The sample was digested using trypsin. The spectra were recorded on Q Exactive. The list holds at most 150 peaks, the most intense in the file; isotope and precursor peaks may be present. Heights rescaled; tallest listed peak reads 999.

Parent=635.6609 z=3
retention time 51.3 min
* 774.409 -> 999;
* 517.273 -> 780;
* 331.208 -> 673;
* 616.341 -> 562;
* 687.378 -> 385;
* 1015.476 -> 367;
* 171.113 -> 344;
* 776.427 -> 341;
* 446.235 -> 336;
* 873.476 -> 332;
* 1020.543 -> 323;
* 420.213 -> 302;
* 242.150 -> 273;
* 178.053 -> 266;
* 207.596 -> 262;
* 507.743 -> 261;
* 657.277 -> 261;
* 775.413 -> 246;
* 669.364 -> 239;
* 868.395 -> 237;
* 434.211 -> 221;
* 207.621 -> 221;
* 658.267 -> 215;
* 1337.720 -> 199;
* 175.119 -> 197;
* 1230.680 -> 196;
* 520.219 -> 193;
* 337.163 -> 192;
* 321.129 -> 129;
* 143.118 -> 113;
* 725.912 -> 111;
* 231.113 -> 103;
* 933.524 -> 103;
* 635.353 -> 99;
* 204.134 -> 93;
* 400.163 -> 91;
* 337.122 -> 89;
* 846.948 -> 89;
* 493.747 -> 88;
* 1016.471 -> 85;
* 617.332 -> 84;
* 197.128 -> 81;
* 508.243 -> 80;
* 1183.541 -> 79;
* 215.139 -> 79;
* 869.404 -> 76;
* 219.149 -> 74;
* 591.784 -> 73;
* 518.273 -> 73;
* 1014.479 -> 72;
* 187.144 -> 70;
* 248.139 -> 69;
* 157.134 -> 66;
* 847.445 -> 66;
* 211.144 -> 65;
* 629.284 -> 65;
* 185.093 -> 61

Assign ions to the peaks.
| m/z | ion |
|---|---|
| 774.409 | y8 |
| 517.273 | y5 |
| 331.208 | y3 |
| 616.341 | y6 |
| 687.378 | y7 |
| 171.113 | int AV |
| 446.235 | y4 |
| 873.476 | y9 |
| 1020.543 | y10 |
| 242.150 | int AVA |
| 507.743 | b8-H2O 2+ |
| 657.277 | b5-H2O |
| 775.413 | y8 isotope |
| 669.364 | y7-H2O |
| 868.395 | b7-NH3 |
| 434.211 | b7-H2O 2+ |
| 658.267 | b5-NH3 |
| 175.119 | y1 |
| 1230.680 | y12 |
| 520.219 | b4-H2O |
| 143.118 | int AV-CO |
| 400.163 | int FDH |
| 508.243 | b8-H2O 2+ isotope |
| 869.404 | b7-NH3 isotope |
| 518.273 | y5 isotope |
| 1014.479 | b8-H2O |
| 248.139 | a2 |
| 211.144 | int PL |

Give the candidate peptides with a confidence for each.
QFFDHPLFVSAVADGVR
Certainty: 0.99
Runners-up: n/a

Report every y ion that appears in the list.
y1, y3, y4, y5, y6, y7, y8, y9, y10 and y12.

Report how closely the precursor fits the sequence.
Taking 635.6600 as the calculated m/z, the error equals +1.5 ppm.

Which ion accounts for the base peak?
m/z 774.409 is y8: the last 8 residues (SAVADGVR), charge 1+.